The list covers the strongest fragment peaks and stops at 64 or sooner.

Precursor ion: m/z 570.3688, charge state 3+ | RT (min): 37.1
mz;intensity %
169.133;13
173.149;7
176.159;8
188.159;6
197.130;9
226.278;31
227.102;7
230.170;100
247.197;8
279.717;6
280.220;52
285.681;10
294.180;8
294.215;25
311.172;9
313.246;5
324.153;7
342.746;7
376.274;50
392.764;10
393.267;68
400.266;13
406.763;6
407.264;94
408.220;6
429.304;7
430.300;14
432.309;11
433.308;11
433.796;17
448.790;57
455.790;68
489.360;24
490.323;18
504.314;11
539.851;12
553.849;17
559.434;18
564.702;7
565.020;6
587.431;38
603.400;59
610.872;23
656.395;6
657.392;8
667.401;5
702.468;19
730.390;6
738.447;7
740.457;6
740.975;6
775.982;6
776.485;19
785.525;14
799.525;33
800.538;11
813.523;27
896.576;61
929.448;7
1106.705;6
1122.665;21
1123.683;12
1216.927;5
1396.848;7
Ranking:
1) [+229.1629]-K[+229.1629]PEPPVNLK[+229.1629] | 99%
PTMs: a TMT 6/10/11-plex tag on the N-terminus, a TMT 6/10/11-plex tag on K1 and a TMT 6/10/11-plex tag on K9
Molecular formula: C71[13C]12H140N15[15N]3O19
Error: -0.6 ppm
Explained intensity: 66%
Cleavages seen: 8 of 8
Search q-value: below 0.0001
Protein match: C-Jun-amino-terminal kinase-interacting protein 4 (SPAG9, O60271)
Position in protein: 569-577
Taxon: Homo sapiens
Measured neutral mass: 1708.085 Da
Order not fixed by the main ion series: none
Ion assignments: 230.170 whole tag, 407.264 b3++, 455.790 b4++, 896.576 y6, 603.400 y3, 448.790 y6++, 376.274 y1, 587.431 b1, 799.525 y5, 813.523 b3, 294.215 b1++, 489.360 y2, 610.872 b7++, 1122.665 y8, 702.468 y4, 559.434 a1, 553.849 b6++, 785.525 a3, 400.266 y5++, 169.133 internal PV-CO, 504.314 b5++, 197.130 internal PV, 311.172 internal PVN, 294.180 internal PPV, 227.102 internal PE, 342.746 b2++, 324.153 internal PEP, 1106.705 b6, 408.220 internal PPVN

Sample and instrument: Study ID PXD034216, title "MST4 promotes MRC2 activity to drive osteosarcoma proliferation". The sample material stems from Homo sapiens. Recorded for this sample: strain: SaOS-2; material: osteosarcoma cells; tmt mix: MST4 overexpression and empty vector control, three replicates each. Digestion: trypsin. Spectra were acquired by HCD fragmentation; the instrument was Orbitrap Fusion.